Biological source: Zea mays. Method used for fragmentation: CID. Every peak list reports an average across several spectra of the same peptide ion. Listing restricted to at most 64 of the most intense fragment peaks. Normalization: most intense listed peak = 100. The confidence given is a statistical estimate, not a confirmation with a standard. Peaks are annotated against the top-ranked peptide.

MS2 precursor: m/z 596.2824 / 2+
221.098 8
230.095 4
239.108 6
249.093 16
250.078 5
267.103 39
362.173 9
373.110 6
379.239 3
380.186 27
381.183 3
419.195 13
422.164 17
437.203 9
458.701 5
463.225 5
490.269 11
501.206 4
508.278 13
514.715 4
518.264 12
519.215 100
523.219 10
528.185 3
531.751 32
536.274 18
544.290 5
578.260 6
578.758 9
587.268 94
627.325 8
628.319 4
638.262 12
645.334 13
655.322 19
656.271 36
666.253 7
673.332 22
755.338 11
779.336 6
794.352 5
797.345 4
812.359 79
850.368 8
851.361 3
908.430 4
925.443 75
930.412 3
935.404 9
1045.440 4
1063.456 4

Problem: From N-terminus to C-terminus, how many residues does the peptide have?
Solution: The peptide is 10 residues long.

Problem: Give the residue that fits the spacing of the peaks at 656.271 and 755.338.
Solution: The spacing comes out at 99.067. That corresponds to valine (V), residue mass 99.068.

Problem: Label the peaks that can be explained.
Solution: 422.16 -> y3 +C[Carbamidomethyl]DK | 519.22 -> y4 +P | 656.27 -> y5 +H | 755.34 -> y6 +V | 812.36 -> y7 +G | 925.44 -> y8 +L | 463.23 -> y8++ | 531.75 -> y9++ +H | 267.10 -> b2 +EH | 380.19 -> b3 +L | 437.20 -> b4 +G | 536.27 -> b5 +V | 673.33 -> b6 +H | 930.41 -> b8 +PC[Carbamidomethyl] | 1045.44 -> b9 +D | 523.22 -> b9++ | 501.21 -> y4-H2O | 638.26 -> y5-H2O | 794.35 -> y7-H2O | 249.09 -> b2-H2O | 362.17 -> b3-H2O | 419.20 -> b4-H2O | 518.26 -> b5-H2O | 655.32 -> b6-H2O | 239.11 -> a2 | 508.28 -> a5 | 645.33 -> a6 | 587.27 -> prec-H2O++ | 373.11 -> int PC[Carbamidomethyl]D | 381.18 -> b3 isotope

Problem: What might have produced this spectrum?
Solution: EHLGVHPC[Carbamidomethyl]DK, 0.99

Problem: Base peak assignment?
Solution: It is y4 at m/z 519.215: the last 4 residues (PCDK), charge 1+.